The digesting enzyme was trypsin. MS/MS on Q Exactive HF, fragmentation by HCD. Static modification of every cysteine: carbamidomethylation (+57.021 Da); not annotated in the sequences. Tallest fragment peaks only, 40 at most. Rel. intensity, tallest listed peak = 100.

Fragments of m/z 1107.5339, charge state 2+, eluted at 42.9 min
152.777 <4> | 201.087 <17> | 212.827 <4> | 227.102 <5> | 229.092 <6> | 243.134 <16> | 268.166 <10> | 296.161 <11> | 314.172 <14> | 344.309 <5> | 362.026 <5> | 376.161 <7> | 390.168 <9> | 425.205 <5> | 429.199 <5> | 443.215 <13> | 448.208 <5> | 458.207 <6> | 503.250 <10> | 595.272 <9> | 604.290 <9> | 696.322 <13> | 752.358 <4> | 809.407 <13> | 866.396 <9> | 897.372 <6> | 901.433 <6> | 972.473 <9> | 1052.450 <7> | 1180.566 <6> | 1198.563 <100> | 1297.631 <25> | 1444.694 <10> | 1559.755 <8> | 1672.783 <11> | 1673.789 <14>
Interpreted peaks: y4 at 448.208, y5 +F at 595.272, y6 +T at 696.322, y7 +L at 809.407, y8 +Y at 972.473, y10 +PE at 1198.563, y11 +V at 1297.631, y12 +F at 1444.694, y14 +NN at 1672.783, b2 +EA at 201.087, b3 +I at 314.172, b4 +E at 443.215, y10-H2O at 1180.566, b3-H2O at 296.161, b4-H2O at 425.205, b7-H2O at 752.358, int(PE) at 227.102, int(NN) at 229.092, int(IE) at 243.134, int(NNF) at 376.161, int(PEY) at 390.168, int(PEYL) at 503.250, y14 isotope at 1673.789
Peptide call: EAIEVNNFVPEYLTFDADK, probability 99%
Theoretical neutral mass: 2213.0528 Da; Mass error: +0.2 ppm; Explained intensity: 80%; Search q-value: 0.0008; Observed mass: 2213.053 Da